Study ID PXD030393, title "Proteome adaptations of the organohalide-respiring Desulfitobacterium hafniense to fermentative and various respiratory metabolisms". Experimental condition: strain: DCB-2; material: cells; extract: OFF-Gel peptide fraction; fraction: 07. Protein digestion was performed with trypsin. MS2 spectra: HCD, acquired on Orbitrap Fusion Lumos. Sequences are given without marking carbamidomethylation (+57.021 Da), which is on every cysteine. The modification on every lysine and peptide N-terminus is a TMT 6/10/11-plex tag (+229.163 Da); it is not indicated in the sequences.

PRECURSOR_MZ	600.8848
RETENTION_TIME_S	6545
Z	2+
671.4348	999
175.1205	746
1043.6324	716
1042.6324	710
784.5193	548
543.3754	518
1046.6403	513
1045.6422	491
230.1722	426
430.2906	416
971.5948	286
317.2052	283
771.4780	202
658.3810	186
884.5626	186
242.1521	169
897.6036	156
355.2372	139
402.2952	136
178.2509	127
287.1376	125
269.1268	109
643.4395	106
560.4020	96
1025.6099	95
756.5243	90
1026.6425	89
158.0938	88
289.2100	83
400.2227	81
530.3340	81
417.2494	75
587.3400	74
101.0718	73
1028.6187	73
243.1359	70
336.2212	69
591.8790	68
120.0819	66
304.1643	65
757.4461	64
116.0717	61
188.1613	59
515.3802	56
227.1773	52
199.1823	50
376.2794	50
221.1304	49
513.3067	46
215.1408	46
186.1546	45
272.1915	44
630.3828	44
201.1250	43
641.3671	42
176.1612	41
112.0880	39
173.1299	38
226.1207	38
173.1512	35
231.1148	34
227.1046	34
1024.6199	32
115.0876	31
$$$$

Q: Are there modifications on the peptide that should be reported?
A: No, there is none to report.

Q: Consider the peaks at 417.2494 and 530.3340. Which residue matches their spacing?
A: The residue mass of leucine or isoleucine (L/I) is 113.0841, which matches the gap of 113.0846.

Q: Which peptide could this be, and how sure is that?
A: SILQLLER
Estimated confidence: confident, 99%

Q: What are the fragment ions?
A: 101.0718 = imm(Q); 112.0880 = imm(R-NH3); 158.0938 = y1-NH3; 175.1205 = y1; 199.1823 = int. IL-CO; 215.1408 = int. LE-CO; 227.1773 = int. IL; 230.1722 = intact tag; 242.1521 = int. LQ; 243.1359 = int. LE; 287.1376 = y2-NH3; 289.2100 = a1; 304.1643 = y2; 317.2052 = b1; 355.2372 = int. ILQ; 400.2227 = y3-NH3; 402.2952 = a2; 417.2494 = y3; 430.2906 = b2; 513.3067 = y4-NH3; 515.3802 = a3; 530.3340 = y4; 543.3754 = b3; 591.8790 = precursor-H2O++; 641.3671 = y5-NH3; 643.4395 = a4; 671.4348 = b4; 756.5243 = a5; 771.4780 = y6; 784.5193 = b5; 884.5626 = y7; 897.6036 = b6; 1026.6425 = b7

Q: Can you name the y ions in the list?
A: y1, y2, y3, y4, y6 and y7.

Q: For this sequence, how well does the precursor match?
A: The expected m/z is 600.8793, making the error +9.1 ppm.